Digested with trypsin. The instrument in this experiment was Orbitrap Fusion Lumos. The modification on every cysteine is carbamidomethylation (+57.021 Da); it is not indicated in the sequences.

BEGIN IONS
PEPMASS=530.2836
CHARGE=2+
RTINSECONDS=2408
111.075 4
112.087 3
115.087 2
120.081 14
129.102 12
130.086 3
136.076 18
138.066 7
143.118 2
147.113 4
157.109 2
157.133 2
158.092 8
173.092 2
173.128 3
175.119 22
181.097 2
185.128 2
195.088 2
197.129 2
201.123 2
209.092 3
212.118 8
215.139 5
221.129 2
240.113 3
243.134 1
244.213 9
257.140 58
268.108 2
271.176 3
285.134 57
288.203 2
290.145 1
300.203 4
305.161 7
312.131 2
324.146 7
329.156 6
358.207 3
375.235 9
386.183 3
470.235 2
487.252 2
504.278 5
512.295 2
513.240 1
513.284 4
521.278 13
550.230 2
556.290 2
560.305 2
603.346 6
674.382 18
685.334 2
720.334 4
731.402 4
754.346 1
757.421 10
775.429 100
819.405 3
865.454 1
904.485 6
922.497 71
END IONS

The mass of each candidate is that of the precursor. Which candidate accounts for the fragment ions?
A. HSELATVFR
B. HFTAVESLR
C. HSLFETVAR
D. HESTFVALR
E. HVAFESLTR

B (HFTAVESLR).

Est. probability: 0.99
Marked peaks: y7 (775.429); y8 (922.497); a2 (257.140); b2 (285.134); y1 (175.119); y6 (674.382); imm F (120.081); precursor-H2O(2+) (521.278); y7-H2O (757.421); y3 (375.235); y1-NH3 (158.092); y5 (603.346); y8-H2O (904.485); y4 (504.278); b3 (386.183); y2-NH3 (271.176); imm R-NH3 (112.087); y3-NH3 (358.207); SL-CO internal (173.128); SL internal (201.123); TA internal (173.092); y1-H2O (157.109); y2 (288.203); b5 (556.290); y4-NH3 (487.252); b6 (685.334); b7-H2O (754.346)